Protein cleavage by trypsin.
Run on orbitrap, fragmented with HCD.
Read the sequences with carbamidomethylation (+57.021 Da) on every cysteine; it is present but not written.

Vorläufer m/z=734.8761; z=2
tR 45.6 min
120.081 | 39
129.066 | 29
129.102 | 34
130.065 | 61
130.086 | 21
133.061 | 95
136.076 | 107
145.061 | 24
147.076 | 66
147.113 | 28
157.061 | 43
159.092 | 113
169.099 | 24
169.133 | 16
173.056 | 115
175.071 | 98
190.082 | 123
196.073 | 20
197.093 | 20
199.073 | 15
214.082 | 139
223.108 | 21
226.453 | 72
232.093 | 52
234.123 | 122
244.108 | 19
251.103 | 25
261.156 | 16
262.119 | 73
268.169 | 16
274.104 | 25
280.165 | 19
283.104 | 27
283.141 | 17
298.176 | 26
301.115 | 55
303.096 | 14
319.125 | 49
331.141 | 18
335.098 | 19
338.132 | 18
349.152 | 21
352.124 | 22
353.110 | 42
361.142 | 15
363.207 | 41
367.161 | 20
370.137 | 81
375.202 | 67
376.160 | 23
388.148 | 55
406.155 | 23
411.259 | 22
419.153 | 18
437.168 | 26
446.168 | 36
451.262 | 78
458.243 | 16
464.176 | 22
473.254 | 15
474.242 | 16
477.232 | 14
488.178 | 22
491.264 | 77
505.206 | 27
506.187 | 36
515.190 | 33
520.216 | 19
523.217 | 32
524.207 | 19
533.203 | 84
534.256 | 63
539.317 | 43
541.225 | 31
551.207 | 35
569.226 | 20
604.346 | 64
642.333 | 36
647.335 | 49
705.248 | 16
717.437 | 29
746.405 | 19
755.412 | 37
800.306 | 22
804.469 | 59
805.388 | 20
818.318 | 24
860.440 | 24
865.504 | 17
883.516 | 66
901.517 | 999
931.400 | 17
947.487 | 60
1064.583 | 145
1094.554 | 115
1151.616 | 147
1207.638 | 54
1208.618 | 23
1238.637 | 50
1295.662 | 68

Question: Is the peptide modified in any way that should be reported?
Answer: None.

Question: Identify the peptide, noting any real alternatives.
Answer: NFLFSNVIGENSK
Confidence: near certain, 99%

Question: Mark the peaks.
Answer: imm. F 120.08, y1-H2O 129.10, y1-NH3 130.09, y1 147.11, a2 234.12, b2-H2O 244.11, b2 262.12, b3 375.20, y9 2+ 474.24, y4 477.23, y5 534.26, y6 647.34, y7 746.41, b7-NH3 805.39, y8 860.44, y9 947.49, y10 1094.55, y11 1207.64

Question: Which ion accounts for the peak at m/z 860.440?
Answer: For m/z 860.440, the assignment is y8: the last 8 residues (NVIGENSK), charge 1+.

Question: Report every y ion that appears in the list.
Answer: y1, y4, y5, y6, y7, y8, y9, y10 and y11.